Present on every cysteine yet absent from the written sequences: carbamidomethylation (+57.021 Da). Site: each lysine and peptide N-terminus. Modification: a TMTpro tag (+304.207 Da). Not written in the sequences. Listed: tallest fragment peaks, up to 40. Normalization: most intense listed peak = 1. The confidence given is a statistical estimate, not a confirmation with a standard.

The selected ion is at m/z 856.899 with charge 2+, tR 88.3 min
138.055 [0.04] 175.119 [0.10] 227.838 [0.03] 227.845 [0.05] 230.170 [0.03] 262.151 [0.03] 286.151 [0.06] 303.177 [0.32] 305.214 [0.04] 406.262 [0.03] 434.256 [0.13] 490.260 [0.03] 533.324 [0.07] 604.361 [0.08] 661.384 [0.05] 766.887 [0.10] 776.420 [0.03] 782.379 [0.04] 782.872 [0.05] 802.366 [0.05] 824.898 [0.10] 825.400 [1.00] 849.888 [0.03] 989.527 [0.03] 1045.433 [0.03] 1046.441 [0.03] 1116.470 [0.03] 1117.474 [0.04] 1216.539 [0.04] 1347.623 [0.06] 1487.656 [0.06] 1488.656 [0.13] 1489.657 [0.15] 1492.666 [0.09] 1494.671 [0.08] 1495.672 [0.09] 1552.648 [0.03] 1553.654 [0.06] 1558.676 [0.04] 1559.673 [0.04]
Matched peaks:
y1 +R 175.119
y2 +Q 303.177
b1 +E 434.256
b2 +V 533.324
b3 +A 604.361
b4 +G 661.384
y2-NH3 286.151
y9-CH4SO 1045.433
y10-CH4SO 1116.470
a1 406.262
p-CH4SO++ 824.898
whole tag 305.214
y9-CH4SO isotope 1046.441
Suggested sequence: EVAGPTEM(+15.99)CDQR, probability 99%
Formula: C62[13C]7H114N18[15N]2O26S2
Intensity explained: 31%
Bonds covered: 6 of 11
From protein: Utrophin (UTRN, P46939)
Protein's organism: Homo sapiens
Measured neutral mass: 1711.783 Da
Order not shown by the fragments: P5-D10

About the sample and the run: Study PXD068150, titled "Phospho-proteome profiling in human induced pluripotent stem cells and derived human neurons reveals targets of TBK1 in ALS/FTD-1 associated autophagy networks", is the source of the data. Derived from Homo sapiens. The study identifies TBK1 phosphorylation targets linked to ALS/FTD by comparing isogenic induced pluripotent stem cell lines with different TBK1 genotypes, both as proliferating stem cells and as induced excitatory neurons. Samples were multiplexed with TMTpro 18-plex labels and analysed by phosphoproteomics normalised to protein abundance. Experimental condition: method: TMTpro 18-plex, Orbitrap HCD MS2. Digest: trypsin. MS2 fragmentation method: HCD.